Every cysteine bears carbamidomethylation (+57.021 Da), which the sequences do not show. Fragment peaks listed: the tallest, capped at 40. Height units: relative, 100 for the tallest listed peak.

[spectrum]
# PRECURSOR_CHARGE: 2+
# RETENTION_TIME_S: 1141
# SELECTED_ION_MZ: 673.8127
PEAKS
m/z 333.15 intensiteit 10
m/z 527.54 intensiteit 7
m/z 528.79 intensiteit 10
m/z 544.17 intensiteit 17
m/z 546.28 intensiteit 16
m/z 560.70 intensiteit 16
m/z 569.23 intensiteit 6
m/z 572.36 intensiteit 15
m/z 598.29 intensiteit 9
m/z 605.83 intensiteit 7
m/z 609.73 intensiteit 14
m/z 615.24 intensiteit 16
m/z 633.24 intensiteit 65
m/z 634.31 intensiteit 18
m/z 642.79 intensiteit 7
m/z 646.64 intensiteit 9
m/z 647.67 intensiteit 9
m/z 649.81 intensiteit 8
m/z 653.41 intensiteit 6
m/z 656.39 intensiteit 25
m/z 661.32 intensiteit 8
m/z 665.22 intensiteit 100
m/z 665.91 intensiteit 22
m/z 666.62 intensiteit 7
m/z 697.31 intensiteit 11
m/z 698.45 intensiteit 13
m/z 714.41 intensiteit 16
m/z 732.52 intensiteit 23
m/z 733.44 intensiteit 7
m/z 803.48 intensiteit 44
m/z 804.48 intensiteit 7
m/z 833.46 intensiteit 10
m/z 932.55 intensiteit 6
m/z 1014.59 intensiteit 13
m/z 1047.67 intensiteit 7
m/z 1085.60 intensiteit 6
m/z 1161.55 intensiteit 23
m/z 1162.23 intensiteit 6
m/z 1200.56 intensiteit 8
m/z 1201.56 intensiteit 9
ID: NADNEAVSNVADK
Probability: 0.99
PTMs: none
Chemical formula: C53H87N17O24
Error: -0.1 ppm
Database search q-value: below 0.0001
Observed mass: 1345.611 Da
Peak identities: 333.15 y3, 544.17 b5, 546.28 y5, 572.36 y11-H2O++, 598.29 b6-NH3, 615.24 b6, 633.24 y6, 634.31 y6 isotope, 665.22 precursor-H2O++, 697.31 b7-NH3, 714.41 y7-H2O or b7, 732.52 y7, 733.44 y7 isotope, 803.48 y8, 804.48 y8 isotope, 932.55 y9, 1014.59 b10, 1085.60 b11, 1161.55 y11, 1200.56 b12

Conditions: Species sampled: Eubacterium limosum. Sample conditions: strain: ATCC 8486; material: cells; medium: defined medium with 50 mM proline betaine; treatment: growth substrate proline betaine. Peptides were generated by digestion with trypsin. The mass spectrometer used for acquisition was Orbitrap Fusion. Fragment tolerance: 0.5 m/z.